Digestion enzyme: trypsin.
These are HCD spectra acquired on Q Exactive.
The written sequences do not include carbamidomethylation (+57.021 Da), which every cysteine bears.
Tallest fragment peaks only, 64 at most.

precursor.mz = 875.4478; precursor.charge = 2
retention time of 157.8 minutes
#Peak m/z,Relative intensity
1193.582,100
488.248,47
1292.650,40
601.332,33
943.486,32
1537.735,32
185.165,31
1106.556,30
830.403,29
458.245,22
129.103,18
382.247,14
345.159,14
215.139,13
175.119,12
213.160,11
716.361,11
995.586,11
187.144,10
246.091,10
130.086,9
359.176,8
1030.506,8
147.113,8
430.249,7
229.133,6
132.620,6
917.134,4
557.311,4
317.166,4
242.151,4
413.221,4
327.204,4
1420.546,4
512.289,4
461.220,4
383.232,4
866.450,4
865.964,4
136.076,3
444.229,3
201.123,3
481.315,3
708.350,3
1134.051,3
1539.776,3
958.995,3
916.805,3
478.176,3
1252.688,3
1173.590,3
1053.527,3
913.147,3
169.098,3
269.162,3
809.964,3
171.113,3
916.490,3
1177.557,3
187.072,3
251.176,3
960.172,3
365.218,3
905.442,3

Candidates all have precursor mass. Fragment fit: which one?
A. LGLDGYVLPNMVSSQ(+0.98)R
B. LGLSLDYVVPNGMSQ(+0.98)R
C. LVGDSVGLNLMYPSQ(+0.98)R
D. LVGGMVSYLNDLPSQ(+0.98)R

D, that is, LVGGMVSYLNDLPSQ(+0.98)R.

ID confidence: highly likely, 95%
Annotation: 136.08 Imm-Y, 175.12 y1, 185.17 a2, 213.16 b2, 246.09 int GGM, 327.20 b4, 345.16 int VGGM, 430.25 a5, 458.25 b5, 488.25 y4, 557.31 b6, 601.33 y5, 716.36 y6, 830.40 y7, 866.45 prec-H2O 2+, 943.49 y8, 1106.56 y9, 1193.58 y10, 1292.65 y11, 1537.74 y14